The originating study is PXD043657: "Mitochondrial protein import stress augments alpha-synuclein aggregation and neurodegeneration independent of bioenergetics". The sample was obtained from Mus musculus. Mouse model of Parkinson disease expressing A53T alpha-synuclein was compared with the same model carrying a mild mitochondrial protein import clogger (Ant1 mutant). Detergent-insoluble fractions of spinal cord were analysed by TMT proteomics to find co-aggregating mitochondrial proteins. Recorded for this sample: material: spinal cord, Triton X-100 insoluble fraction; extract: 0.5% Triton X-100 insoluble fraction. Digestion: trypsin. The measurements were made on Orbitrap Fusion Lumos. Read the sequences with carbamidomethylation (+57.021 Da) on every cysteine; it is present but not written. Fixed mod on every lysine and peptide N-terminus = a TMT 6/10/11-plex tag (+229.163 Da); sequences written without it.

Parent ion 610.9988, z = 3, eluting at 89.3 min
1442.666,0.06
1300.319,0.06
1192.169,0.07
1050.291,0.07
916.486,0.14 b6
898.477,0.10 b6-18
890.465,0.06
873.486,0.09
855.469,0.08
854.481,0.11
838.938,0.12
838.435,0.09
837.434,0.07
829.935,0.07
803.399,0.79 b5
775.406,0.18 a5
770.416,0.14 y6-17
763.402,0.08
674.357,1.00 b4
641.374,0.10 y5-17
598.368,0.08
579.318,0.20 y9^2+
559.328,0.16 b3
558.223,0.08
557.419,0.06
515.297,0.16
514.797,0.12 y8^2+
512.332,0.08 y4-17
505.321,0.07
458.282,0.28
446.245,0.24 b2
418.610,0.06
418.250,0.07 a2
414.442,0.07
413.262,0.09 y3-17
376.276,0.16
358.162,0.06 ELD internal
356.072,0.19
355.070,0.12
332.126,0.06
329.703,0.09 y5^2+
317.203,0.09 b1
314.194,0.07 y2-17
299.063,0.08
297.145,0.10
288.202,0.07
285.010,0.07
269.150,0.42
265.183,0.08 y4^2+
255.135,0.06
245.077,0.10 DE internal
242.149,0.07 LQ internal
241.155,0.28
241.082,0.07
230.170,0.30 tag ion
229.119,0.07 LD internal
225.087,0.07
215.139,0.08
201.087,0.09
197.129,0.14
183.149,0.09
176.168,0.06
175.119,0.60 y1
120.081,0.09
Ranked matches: {"SELDELQEEVVRR": "high"}
Modifications: only the fixed ones
Formula: C74[13C]4H132N21[15N]O28
Theoretical neutral mass: 1829.9686 Da
Error: +3.3 ppm
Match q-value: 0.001
Organism: Mus musculus
Precursor neutral mass: 1829.975 Da
Order taken from the database: Q7-E8, V10-R12